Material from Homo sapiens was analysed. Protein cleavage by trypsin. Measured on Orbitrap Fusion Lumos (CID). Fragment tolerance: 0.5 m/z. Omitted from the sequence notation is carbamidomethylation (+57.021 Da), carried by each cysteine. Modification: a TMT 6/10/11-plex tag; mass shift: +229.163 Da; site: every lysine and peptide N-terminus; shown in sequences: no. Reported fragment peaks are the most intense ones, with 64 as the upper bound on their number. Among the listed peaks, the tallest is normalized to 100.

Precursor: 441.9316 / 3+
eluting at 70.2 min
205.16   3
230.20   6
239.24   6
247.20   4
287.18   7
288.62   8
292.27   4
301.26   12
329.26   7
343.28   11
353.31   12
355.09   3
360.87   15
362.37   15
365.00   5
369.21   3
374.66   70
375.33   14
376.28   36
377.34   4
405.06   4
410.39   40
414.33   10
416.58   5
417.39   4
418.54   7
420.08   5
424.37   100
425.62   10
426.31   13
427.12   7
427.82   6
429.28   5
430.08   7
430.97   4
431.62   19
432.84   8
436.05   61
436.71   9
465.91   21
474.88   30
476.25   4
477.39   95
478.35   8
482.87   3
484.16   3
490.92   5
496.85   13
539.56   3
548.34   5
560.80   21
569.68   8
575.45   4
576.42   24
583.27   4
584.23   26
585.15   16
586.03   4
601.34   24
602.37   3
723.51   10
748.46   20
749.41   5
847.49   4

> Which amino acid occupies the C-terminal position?
That is lysine (K).

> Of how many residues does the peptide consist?
The peptide is 7 residues long.

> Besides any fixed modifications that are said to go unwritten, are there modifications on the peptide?
Yes, the peptide is modified: oxidation on M4.

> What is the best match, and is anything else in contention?
RQSM(+15.99)TVK
Match probability: 90%

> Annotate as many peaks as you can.
376.28,y1
576.42,y3
288.62,y3++
723.51,y4
362.37,y4++
601.34,b3
301.26,b3++
748.46,b4
374.66,b4++
474.88,b6++
353.31,y4-H2O++
465.91,b6-H2O++
436.05,precursor-H2O+++
377.34,y1 13C
602.37,b3 13C
749.41,b4 13C

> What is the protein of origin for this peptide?
Breakpoint cluster region protein (BCR, P11274), residues 696 to 702.